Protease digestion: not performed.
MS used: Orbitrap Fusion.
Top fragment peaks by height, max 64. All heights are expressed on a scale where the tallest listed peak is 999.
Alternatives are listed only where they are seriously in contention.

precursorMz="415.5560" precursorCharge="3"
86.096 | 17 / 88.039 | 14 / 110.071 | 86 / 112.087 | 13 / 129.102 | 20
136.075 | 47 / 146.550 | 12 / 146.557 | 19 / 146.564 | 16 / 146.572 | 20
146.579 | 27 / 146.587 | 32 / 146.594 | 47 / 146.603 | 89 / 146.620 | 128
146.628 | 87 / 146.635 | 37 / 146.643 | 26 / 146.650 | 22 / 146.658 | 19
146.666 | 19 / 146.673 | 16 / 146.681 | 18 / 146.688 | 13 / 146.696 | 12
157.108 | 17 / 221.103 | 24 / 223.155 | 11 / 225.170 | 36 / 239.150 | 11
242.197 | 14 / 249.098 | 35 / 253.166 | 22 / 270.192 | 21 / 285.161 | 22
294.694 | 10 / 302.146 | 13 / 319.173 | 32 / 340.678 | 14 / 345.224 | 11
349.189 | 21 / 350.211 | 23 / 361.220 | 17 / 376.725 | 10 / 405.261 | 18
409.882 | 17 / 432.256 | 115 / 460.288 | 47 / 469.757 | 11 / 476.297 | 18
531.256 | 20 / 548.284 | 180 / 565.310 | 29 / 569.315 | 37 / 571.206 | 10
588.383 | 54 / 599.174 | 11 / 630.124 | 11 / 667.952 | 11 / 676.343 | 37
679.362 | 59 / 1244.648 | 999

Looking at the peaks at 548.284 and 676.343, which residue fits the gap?
Observed difference: 128.059. Matching residue: glutamine (Q). Residue mass: 128.059.

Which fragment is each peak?
y3 = 319.173, y4 = 432.256, y5 = 569.315, y5++ = 285.161, y6++ = 349.189, b2 = 270.192, b4 = 548.284, b5 = 676.343, y1-H2O = 88.039, y3-NH3 = 302.146, y6-H2O = 679.362, y6-NH3++ = 340.678, b2-NH3 = 253.166, b4-NH3 = 531.256, a2 = 242.197, a3 = 405.261, p-NH3+++ = 409.882, p = 1244.648, L/I immonium = 86.096, H immonium = 110.071, R-NH3 immonium = 112.087, Y immonium = 136.075

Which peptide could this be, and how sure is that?
RLYDQHIRGS
Confidence in the match: near certain, 99%

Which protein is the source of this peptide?
Tripartite motif-containing protein 2 (TRIM2, Q9C040), residues 406 to 415.

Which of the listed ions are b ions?
b2, b4 and b5.

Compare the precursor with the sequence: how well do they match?
Taking 415.5547 as the calculated m/z, the error equals +3.2 ppm.